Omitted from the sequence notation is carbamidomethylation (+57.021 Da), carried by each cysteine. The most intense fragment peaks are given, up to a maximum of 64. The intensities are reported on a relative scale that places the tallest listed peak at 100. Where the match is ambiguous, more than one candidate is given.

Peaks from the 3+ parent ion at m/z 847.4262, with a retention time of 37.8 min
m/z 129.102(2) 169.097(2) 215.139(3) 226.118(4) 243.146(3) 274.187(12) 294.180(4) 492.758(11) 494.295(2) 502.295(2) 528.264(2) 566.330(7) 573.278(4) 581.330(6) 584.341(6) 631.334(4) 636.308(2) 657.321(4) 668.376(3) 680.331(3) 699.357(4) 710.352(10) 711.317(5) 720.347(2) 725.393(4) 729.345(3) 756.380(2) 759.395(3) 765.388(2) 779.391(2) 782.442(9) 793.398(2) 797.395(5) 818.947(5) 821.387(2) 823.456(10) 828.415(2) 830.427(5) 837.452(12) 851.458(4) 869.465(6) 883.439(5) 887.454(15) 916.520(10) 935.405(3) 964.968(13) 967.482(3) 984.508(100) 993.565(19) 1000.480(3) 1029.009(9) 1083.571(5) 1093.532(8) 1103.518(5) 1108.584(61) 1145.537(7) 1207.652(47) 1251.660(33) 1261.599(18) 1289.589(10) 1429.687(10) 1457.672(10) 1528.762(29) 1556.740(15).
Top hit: GSPLEKYEYTVPAVPGAQEIDVR, carrying a sodium ion in place of a proton (+21.982 Da) at an undetermined site
Reliability: 0.90
Alternatives: -
Source protein: Enoyl reductase (ER) domain-containing protein (PPAR00522_LOCUS15430, A0A7S0VAU5)
Ion assignments:
m/z 129.102(2) [unassigned] 169.097(2) [int(PA)] 215.139(3) [unassigned] 226.118(4) [int(PGA)] 243.146(3) [unassigned] 274.187(12) [y2] 294.180(4) [unassigned] 492.758(11) [y9++] 494.295(2) [unassigned] 502.295(2) [y4] 528.264(2) [unassigned] 566.330(7) [unassigned] 573.278(4) [unassigned] 581.330(6) [unassigned] 584.341(6) [unassigned] 631.334(4) [y5] 636.308(2) [b11-H2O++] 657.321(4) [unassigned] 668.376(3) [unassigned] 680.331(3) [unassigned] 699.357(4) [unassigned] 710.352(10) [unassigned] 711.317(5) [unassigned] 720.347(2) [b13-H2O++] 725.393(4) [unassigned] 729.345(3) [b13++] 756.380(2) [unassigned] 759.395(3) [y6] 765.388(2) [unassigned] 779.391(2) [unassigned] 782.442(9) [unassigned] 793.398(2) [unassigned] 797.395(5) [unassigned] 818.947(5) [unassigned] 821.387(2) [unassigned] 823.456(10) [unassigned] 828.415(2) [y22+++] 830.427(5) [y7] 837.452(12) [unassigned] 851.458(4) [unassigned] 869.465(6) [unassigned] 883.439(5) [y16++] 887.454(15) [y8] 916.520(10) [unassigned] 935.405(3) [unassigned] 964.968(13) [y17++] 967.482(3) [y9-NH3] 984.508(100) [y9] 993.565(19) [unassigned] 1000.480(3) [unassigned] 1029.009(9) [y18++] 1083.571(5) [y10] 1093.532(8) [y19++] 1103.518(5) [unassigned] 1108.584(61) [unassigned] 1145.537(7) [unassigned] 1207.652(47) [unassigned] 1251.660(33) [y12] 1261.599(18) [a11] 1289.589(10) [b11] 1429.687(10) [a13] 1457.672(10) [b13] 1528.762(29) [a14] 1556.740(15) [b14].

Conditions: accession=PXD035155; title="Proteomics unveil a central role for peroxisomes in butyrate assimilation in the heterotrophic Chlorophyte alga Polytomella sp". Sample species: Polytomella sp. SAG 198.80. Sample conditions: strain: SAG 198.80; material: cells; medium: HBP medium with butyrate (1 gC/L); time: exponential growth phase. Proteolysis was carried out with trypsin. The experiment used Q Exactive HF as its mass spectrometer.